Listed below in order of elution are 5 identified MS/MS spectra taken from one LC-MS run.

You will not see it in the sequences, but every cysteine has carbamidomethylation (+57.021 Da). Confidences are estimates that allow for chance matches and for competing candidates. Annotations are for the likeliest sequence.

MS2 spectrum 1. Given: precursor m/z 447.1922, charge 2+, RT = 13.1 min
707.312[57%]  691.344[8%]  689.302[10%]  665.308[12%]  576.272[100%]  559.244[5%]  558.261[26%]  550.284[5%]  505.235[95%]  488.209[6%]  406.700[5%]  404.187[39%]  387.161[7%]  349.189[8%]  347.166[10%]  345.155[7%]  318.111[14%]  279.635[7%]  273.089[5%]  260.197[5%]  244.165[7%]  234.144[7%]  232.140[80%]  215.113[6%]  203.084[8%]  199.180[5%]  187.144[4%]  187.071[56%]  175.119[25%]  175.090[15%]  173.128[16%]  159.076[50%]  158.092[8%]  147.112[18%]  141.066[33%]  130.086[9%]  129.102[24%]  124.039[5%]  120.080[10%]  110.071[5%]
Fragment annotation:
175.119: y1+
232.140: y2+
347.166: y3+
404.187: y4+
505.235: y5+
576.272: y6+
707.312: y7+
187.071: b2+
318.111: b3+
158.092: y1-NH3+
215.113: y2-NH3+
387.161: y4-NH3+
488.209: y5-NH3+
558.261: y6-H2O+
559.244: y6-NH3+
279.635: y6-H2O++
689.302: y7-H2O+
345.155: y7-H2O++
159.076: a2+
175.090: int MA-CO
203.084: int MA
Call: GEMATGN[Deamidated]GR - 0.99
Mods: deamidation on N7; Calculated monoisotopic mass: 892.3709 Da

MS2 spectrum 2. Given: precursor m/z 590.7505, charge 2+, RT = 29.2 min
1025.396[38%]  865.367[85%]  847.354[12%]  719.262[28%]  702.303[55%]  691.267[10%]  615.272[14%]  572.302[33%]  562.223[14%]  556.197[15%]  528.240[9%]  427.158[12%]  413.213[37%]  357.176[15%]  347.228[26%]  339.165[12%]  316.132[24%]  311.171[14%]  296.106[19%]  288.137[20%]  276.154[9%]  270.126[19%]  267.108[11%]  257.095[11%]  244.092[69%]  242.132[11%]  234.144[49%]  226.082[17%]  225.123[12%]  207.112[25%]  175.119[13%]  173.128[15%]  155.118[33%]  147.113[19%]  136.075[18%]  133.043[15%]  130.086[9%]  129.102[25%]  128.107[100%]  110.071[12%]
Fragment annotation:
147.113: y1+
276.154: y2+
413.213: y3+
528.240: y4+
615.272: y5+
702.303: y6+
865.367: y7+
1025.396: y8+
316.132: b2+
129.102: y1-H2O+
130.086: y1-NH3+
847.354: y7-H2O+
128.107: a1+
288.137: a2+
267.108: int HE
427.158: int SSDH
110.071: H immonium
133.043: C(cam) immonium
136.075: Y immonium
Call: [Acetyl]-LCYSSDHEK - 0.99
Mods: acetylation on the N-terminus; Calculated monoisotopic mass: 1179.4866 Da

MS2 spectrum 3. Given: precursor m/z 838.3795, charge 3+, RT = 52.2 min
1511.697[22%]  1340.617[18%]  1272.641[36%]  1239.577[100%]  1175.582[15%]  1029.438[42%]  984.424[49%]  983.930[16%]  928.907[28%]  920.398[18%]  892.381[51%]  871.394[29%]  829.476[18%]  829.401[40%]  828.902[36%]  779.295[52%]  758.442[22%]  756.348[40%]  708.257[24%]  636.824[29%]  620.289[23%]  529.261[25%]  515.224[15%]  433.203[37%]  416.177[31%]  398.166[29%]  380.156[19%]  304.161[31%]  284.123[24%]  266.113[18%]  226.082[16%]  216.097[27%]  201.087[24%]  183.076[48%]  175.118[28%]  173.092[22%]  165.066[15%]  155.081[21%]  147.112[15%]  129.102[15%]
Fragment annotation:
175.118: y1+
304.161: y2+
433.203: y3+
708.257: y5+
779.295: y6+
892.381: y7+
1029.438: y8+
515.224: y8++
1239.577: y10+
620.289: y10++
1340.617: y11+
1511.697: y13+
756.348: y13++
871.394: y15++
928.907: y16++
201.087: b2+
416.177: b4+
529.261: b5+
920.398: y16-NH3++
983.930: y17-H2O++
183.076: b2-H2O+
284.123: b3-H2O+
398.166: b4-H2O+
984.424: b9-H2O+
173.092: a2+
216.097: int TN
Call: [Acetyl]-ASTNIQDTEGNTPLHLACDEER - 0.99
Mods: acetylation on the N-terminus; Calculated monoisotopic mass: 2512.1136 Da

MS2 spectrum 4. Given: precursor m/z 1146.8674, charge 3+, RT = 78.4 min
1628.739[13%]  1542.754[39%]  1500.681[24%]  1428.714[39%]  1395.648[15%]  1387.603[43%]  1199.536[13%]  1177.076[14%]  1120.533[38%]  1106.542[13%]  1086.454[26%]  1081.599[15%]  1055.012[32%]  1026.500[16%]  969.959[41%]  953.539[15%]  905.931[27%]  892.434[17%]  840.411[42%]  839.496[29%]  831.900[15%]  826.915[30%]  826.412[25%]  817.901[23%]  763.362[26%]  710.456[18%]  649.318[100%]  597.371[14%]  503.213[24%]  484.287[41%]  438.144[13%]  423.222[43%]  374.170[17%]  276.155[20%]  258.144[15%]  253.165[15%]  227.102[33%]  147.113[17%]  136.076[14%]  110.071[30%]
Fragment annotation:
147.113: y1+
276.155: y2+
423.222: y3+
649.318: y5+
763.362: y6+
1086.454: y8+
1199.536: y9+
1387.603: y11+
1500.681: y12+
1628.739: y13+
484.287: b4+
597.371: b5+
710.456: b6+
839.496: b7+
953.539: b8+
1081.599: b9+
1428.714: b12+
1542.754: b13+
840.411: b14++
905.931: b15++
969.959: b16++
1026.500: b17++
1055.012: b18++
1120.533: b19++
1177.076: b20++
1395.648: b23++
258.144: y2-H2O+
253.165: b2-NH3+
831.900: b14-NH3++
227.102: int PE
374.170: int PEF
438.144: int CYN
503.213: int PEFE
110.071: H immonium
136.076: Y immonium
Call: IRVDILENQTMDNHMQLGMICYNPEFEK - 0.99
Mods: only the fixed ones; Calculated monoisotopic mass: 3437.5876 Da

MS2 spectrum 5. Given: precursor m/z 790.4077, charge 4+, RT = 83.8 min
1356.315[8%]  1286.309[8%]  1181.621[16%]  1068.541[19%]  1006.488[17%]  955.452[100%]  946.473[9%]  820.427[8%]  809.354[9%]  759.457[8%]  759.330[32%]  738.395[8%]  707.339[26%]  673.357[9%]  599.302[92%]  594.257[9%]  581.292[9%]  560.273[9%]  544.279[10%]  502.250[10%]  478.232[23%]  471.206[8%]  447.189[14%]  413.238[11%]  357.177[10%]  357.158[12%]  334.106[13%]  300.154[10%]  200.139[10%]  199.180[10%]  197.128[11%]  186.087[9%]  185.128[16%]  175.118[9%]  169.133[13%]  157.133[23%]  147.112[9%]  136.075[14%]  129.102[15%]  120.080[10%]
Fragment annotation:
147.112: y1+
502.250: y4+
599.302: y5+
300.154: y5++
759.330: y6+
955.452: y8+
478.232: y8++
1068.541: y9+
1181.621: y10+
185.128: b2+
413.238: b4+
544.279: b5+
707.339: b6+
820.427: b7+
1006.488: b9+
129.102: y1-H2O+
581.292: y5-H2O+
157.133: a2+
169.133: int PV-CO
197.128: int PV
334.106: int GEM[Oxidation]
357.158: int PVC
357.177: int GIAD
447.189: int LGEM[Oxidation]
136.075: Y immonium
Call: ALIDMYIEGIADLGEM[Oxidation]ILLLPVCPPEEK - 0.90
Mods: oxidation on M16; Calculated monoisotopic mass: 3157.6001 Da

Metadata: The sample analysed here came from Homo sapiens. The sample: clinical group: histologically normal; time: adult; material: ovary; extract: SDS-PAGE gel protein fractionation; method: gel fractionation, LTQ Orbitrap Elite; fraction: 21. The peptides come from proteins digested with trypsin. Fragment ions were generated by HCD.